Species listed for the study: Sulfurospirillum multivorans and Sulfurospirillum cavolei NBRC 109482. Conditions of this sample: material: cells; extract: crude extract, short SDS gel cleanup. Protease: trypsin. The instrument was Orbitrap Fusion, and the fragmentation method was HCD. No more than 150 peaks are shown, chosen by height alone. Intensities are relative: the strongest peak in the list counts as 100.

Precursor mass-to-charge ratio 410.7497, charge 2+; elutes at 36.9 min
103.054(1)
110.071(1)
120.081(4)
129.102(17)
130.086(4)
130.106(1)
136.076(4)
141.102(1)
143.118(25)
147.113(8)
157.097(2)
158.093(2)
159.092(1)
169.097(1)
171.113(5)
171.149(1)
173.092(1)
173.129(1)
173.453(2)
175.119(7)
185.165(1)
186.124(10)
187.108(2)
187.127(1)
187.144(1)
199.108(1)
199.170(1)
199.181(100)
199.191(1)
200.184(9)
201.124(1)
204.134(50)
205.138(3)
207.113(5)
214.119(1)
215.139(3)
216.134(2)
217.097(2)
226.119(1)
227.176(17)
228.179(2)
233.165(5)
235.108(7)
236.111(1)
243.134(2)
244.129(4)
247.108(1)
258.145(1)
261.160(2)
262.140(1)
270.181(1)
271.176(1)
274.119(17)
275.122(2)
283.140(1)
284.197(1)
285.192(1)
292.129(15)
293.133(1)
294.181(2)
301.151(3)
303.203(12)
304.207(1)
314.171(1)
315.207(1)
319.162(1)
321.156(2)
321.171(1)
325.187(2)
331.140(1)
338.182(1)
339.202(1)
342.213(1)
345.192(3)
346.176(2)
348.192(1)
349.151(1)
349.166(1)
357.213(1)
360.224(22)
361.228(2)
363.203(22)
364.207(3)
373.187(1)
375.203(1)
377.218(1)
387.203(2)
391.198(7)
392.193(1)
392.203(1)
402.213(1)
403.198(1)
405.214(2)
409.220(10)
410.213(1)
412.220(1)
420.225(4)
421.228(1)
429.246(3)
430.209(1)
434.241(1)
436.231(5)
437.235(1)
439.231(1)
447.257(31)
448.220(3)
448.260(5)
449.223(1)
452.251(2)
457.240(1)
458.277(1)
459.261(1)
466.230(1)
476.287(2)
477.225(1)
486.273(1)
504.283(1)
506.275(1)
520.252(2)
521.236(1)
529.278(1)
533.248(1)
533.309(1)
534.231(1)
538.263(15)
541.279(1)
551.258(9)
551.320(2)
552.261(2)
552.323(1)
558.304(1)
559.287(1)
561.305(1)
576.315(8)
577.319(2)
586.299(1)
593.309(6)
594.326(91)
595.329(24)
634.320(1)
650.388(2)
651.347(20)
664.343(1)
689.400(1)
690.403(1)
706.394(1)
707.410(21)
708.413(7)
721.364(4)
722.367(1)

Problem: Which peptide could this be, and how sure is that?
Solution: IIFSGVGK
How sure: firm
Competing matches: none

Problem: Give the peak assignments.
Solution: 120.081 Imm-F | 129.102 y1-H2O | 130.086 y1-NH3 | 130.106 y1-H2O isotope | 147.113 y1 | 157.097 internal-GV | 186.124 y2-H2O | 187.108 y2-NH3 | 187.127 y2-H2O isotope | 199.181 a2 | 200.184 a2 isotope | 204.134 y2 | 205.138 y2 isotope | 207.113 internal-FS-CO | 214.119 internal-GVG | 217.097 internal-FS-H2O | 226.119 internal-SGV-H2O | 227.176 b2 | 228.179 b2 isotope | 233.165 internal-IF-CO | 235.108 internal-FS | 236.111 internal-FS isotope | 244.129 internal-SGV | 261.160 internal-IF | 274.119 internal-FSG-H2O | 275.122 internal-FSG-H2O isotope | 285.192 y3-H2O | 292.129 internal-FSG | 293.133 internal-FSG isotope | 301.151 internal-SGVG | 303.203 y3 | 304.207 y3 isotope | 342.213 y4-H2O | 348.192 internal-IFS | 360.224 y4 | 361.228 y4 isotope | 391.198 internal-FSGV | 392.203 internal-FSGV isotope | 405.214 internal-IFSG | 429.246 y5-H2O | 447.257 y5 | 448.260 y5 isotope | 576.315 y6-H2O | 577.319 y6-H2O isotope | 594.326 y6 | 595.329 y6 isotope | 689.400 y7-H2O | 690.403 y7-H2O isotope | 707.410 y7 | 708.413 y7 isotope
Likely co-fragmented peptide: GIIEAYR, 2+, precursor 411.23. Ions: 171.113 b2 | 175.119 y1 | 284.197 b3 | 338.182 y2 | 409.220 y3 | 538.263 y4 | 651.347 y5